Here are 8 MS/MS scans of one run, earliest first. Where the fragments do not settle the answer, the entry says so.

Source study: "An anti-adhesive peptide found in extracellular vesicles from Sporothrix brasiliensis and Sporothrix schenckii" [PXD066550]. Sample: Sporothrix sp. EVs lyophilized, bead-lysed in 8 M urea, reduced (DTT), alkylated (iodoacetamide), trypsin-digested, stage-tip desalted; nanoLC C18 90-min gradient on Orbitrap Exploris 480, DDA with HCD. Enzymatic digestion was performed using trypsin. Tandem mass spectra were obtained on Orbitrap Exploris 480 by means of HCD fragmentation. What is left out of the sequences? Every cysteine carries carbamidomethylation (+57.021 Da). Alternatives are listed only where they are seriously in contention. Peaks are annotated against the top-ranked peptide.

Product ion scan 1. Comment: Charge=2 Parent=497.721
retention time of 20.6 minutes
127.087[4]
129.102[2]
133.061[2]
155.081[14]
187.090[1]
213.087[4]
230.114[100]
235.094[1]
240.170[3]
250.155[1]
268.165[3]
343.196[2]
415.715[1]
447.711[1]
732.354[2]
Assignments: 235.094 is a2, 732.354 is y6
Proposed sequence: MMEETTPR
Match confidence: about even
Runners-up: n/a

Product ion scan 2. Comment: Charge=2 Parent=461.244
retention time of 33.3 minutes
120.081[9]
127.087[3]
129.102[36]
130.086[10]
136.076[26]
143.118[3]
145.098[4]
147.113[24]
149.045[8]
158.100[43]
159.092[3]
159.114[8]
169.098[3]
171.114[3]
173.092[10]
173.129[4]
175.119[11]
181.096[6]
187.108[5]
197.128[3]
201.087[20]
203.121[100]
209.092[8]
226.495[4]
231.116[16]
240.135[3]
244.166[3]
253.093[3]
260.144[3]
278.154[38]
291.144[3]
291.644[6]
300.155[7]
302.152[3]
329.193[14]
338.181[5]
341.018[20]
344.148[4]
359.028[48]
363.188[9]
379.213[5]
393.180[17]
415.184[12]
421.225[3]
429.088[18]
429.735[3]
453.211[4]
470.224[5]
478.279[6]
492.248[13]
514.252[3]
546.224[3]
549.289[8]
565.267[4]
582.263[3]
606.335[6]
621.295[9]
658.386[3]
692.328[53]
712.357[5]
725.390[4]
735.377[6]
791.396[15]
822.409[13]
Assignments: 120.081 is F immonium, 159.114 is a2, 169.098 is b2-H2O, 175.119 is y1, 187.108 is b2, 379.213 is y3, 478.279 is y4, 606.335 is y5, 735.377 is y6, 822.409 is y7
Proposed sequence: VSEQVFGR
Match confidence: highly likely
Runners-up: n/a
Molecular formula: C40H64N12O13
Monoisotopic mass: 920.4716 Da
Share of listed intensity explained: 10%

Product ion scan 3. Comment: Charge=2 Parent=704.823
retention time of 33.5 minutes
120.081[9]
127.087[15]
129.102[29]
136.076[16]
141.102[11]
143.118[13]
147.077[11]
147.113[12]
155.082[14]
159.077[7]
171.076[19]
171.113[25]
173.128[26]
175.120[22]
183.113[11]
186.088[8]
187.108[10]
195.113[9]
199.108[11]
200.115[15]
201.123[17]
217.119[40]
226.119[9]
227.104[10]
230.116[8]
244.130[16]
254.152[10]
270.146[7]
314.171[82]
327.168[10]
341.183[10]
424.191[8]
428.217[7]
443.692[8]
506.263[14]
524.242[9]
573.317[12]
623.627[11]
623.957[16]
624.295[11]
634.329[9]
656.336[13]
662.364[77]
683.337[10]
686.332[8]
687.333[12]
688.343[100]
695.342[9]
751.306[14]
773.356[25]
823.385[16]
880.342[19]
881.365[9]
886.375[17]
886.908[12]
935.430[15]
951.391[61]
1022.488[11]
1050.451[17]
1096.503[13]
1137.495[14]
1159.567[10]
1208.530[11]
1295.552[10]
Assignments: 173.128 is a2, 175.120 is y1, 183.113 is b2-H2O, 201.123 is b2, 254.152 is b3-H2O, 341.183 is b4-H2O, 751.306 is y6, 880.342 is y7, 951.391 is y8, 1050.451 is y9, 1137.495 is y10, 1208.530 is y11, 1295.552 is y12
Proposed sequence: ISASVAECEESAR
Match confidence: almost certain
Runners-up: n/a
Molecular formula: C55H93N17O24S
Monoisotopic mass: 1407.6300 Da
Share of listed intensity explained: 22%

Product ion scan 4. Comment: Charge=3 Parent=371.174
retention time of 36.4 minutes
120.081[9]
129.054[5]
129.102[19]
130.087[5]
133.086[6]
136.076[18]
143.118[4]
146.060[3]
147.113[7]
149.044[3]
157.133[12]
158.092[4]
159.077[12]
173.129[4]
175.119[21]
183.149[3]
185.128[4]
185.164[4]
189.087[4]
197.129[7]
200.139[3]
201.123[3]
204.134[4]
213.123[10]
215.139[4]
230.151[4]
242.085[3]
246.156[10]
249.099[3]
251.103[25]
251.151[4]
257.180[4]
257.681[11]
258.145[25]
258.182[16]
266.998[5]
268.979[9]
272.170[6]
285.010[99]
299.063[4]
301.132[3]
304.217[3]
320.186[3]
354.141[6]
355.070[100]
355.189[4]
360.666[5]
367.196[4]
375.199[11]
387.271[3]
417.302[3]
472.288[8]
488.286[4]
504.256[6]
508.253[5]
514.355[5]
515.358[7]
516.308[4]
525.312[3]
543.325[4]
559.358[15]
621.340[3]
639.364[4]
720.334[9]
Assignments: 129.102 is y1-H2O, 130.087 is y1-NH3, 136.076 is Y immonium, 147.113 is y1, 204.134 is y2, 251.103 is a2, 360.666 is y6(2+), 367.196 is y3, 504.256 is y4, 720.334 is y6
Proposed sequence: DYLSEHYGK
Match confidence: highly likely
Runners-up: n/a
Molecular formula: C50H70N12O17
Monoisotopic mass: 1110.4982 Da
Share of listed intensity explained: 16%

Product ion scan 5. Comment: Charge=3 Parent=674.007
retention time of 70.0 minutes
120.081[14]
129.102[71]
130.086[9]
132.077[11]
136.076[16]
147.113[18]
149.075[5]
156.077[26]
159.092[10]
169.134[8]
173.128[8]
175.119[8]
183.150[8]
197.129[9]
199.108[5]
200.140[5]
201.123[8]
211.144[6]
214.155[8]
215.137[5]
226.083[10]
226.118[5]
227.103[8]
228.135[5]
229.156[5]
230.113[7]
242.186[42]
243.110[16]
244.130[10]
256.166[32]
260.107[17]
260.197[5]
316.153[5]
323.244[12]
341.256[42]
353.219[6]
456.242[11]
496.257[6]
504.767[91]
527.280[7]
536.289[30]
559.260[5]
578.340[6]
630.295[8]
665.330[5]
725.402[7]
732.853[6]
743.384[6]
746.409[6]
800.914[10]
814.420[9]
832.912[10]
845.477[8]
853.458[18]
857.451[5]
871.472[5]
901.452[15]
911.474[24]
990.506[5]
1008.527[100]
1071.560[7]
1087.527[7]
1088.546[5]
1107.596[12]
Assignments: 129.102 is y1-H2O, 130.086 is y1-NH3, 147.113 is y1, 226.083 is b2-NH3, 242.186 is y2-H2O, 243.110 is b2, 260.197 is y2, 732.853 is y13(2+), 800.914 is y15-CH4SO(2+), 832.912 is y15(2+)
Proposed sequence: NQISLAEM[Oxidation]ITDRDEGALK
Match confidence: highly likely
Runners-up: n/a
Molecular formula: C83H142N24O32S
Monoisotopic mass: 2018.9943 Da
Share of listed intensity explained: 21%

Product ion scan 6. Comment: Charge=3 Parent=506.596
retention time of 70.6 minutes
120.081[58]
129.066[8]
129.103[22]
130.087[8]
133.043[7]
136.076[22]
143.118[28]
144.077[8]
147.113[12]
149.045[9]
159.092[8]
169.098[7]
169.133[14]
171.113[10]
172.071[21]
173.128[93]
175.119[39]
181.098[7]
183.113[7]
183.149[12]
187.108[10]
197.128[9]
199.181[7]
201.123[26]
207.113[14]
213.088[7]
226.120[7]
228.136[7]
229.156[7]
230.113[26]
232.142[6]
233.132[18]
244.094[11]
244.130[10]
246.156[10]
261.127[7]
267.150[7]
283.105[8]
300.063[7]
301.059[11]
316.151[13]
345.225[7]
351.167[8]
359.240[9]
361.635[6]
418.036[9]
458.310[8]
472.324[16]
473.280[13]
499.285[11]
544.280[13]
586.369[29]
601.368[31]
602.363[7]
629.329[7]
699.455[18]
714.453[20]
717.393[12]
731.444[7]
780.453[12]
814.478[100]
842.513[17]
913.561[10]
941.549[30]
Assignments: 120.081 is F immonium, 133.043 is C(cam) immonium, 175.119 is y1, 197.128 is b2-CH4SO, 232.142 is y2, 233.132 is a2, 261.127 is b2, 345.225 is y3, 458.310 is y4, 544.280 is y9(2+), 586.369 is y5, 629.329 is y11(2+), 780.453 is y7
Proposed sequence: M[Oxidation]LGICFGHQIIGR
Match confidence: almost certain
Runners-up: n/a
Molecular formula: C66H108N20O17S2
Monoisotopic mass: 1516.7643 Da
Share of listed intensity explained: 21%

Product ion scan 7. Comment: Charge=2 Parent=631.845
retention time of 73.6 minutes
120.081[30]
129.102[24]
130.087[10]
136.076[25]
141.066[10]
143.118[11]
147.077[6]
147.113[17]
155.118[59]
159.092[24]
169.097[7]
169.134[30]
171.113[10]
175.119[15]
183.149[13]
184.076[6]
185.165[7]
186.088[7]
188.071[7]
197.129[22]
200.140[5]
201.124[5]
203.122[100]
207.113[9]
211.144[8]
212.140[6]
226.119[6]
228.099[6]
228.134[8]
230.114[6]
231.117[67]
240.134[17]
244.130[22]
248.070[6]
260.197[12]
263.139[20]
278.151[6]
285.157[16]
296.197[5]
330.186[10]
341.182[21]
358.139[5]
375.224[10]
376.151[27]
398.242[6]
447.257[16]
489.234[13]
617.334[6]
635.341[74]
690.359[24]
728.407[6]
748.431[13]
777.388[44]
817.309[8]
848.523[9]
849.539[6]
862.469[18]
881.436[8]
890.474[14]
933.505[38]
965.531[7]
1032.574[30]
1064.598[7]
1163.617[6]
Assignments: 129.102 is y1-H2O, 130.087 is y1-NH3, 136.076 is Y immonium, 147.113 is y1, 203.122 is a2, 231.117 is b2, 260.197 is y2, 285.157 is VAN internal, 330.186 is b3, 375.224 is y3, 376.151 is PYD internal, 398.242 is VANL internal, 489.234 is LPYD internal, 617.334 is y5-H2O, 635.341 is y5, 748.431 is y6, 862.469 is y7, 933.505 is y8, 1032.574 is y9, 1163.617 is y10
Proposed sequence: VMVANLPYDLK
Match confidence: almost certain
Runners-up: n/a
Molecular formula: C58H95N13O16S
Monoisotopic mass: 1261.6740 Da
Share of listed intensity explained: 48%

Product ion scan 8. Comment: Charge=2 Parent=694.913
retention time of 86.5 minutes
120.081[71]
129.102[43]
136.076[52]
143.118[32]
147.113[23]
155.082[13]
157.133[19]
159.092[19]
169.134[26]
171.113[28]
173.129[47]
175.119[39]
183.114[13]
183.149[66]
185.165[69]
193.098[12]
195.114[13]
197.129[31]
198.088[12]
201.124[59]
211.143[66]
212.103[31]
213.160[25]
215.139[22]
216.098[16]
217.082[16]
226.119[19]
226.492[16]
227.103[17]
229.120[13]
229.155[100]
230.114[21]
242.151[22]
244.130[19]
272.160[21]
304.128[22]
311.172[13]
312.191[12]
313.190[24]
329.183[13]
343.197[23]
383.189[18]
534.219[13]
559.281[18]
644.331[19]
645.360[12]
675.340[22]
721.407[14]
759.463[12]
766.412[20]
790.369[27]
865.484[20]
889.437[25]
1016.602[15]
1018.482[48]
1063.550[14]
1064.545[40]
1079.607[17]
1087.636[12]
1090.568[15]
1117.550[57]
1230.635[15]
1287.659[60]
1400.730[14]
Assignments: 129.102 is y1-H2O, 136.076 is Y immonium, 147.113 is y1, 169.134 is a2, 197.129 is b2, 766.412 is y8, 865.484 is y9, 1079.607 is y11
Proposed sequence: VPLTIVTGYLGAGK
Match confidence: highly likely
Runners-up: n/a
Molecular formula: C65H109N15O18
Monoisotopic mass: 1387.8075 Da
Share of listed intensity explained: 13%
Likely co-fragmented peptide: VLQSLAAIGIVEVDEEKGGR, charge 3, m/z 695.05; its peaks: 175.119 is y1, 213.160 is b2, 675.340 is y6, 790.369 is y7, 889.437 is y8, 1018.482 is y9, 1117.550 is y10, 1230.635 is y11, 1287.659 is y12